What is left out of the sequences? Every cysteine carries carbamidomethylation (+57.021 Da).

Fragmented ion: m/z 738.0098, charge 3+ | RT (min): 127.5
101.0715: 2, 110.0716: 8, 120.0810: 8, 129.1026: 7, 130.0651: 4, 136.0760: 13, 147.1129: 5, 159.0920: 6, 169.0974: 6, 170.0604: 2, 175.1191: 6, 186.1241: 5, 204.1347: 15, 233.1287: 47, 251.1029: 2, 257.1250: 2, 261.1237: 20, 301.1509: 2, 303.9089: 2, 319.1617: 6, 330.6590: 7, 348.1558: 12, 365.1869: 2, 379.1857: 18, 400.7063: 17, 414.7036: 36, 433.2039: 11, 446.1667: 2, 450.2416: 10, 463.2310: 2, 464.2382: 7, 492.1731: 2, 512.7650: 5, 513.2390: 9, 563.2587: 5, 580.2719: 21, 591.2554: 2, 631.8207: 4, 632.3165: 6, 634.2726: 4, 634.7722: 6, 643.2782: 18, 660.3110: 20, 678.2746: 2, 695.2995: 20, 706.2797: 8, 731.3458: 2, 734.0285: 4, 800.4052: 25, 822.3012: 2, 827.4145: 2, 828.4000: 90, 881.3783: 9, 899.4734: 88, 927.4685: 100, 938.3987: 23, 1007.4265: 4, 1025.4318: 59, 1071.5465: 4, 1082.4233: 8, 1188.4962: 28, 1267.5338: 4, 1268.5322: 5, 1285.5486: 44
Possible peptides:
* PGSRDFPAVPYSGWDFNDGK	very strong, 99%
Mods: none | Chemical formula: C101H138N26O31 | Calculated mass: 2211.0021 Da | Precursor mass error: +2.5 ppm | Backbone bonds with an ion: 15 of 19 | Precursor neutral mass: 2211.008 Da
Ion assignments: 120.0810 imm F | 129.1026 y1-H2O | 136.0760 imm Y | 147.1129 y1 | 159.0920 imm W | 169.0974 int(PA) | 186.1241 y2-H2O | 204.1347 y2 | 233.1287 int(PY-CO) | 251.1029 int(YS) | 257.1250 b5^2 | 261.1237 int(PY) | 301.1509 y3-H2O | 319.1617 y3 | 330.6590 b6^2 | 348.1558 y6^2 | 379.1857 b7^2 | 414.7036 b8^2 | 433.2039 y4 | 446.1667 int(SGWD) | 464.2382 b9^2 | 492.1731 int(DFND) | 512.7650 b10^2 | 513.2390 b5 | 580.2719 y5 | 591.2554 int(PYSGW) | 632.3165 a6 | 634.2726 y11-H2O^2 | 634.7722 y11-H2O^2+i | 643.2782 y11^2 | 660.3110 b6 | 678.2746 y6-NH3 | 695.2995 y6 | 706.2797 int(PYSGWD) | 800.4052 a8 | 828.4000 b8 | 881.3783 y7 | 899.4734 a9 | 927.4685 b9 | 938.3987 y8 | 1007.4265 y9-H2O | 1025.4318 y9 | 1188.4962 y10 | 1267.5338 y11-H2O | 1268.5322 y11-NH3 | 1285.5486 y11

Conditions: The biological material was derived from Homo sapiens. Sample conditions: material: stimulated saliva; extract: LysC and trypsin digest; method: nano-LC C18 reversed phase, Q Exactive HF, top12 DDA HCD. The experiment used HCD for fragmentation.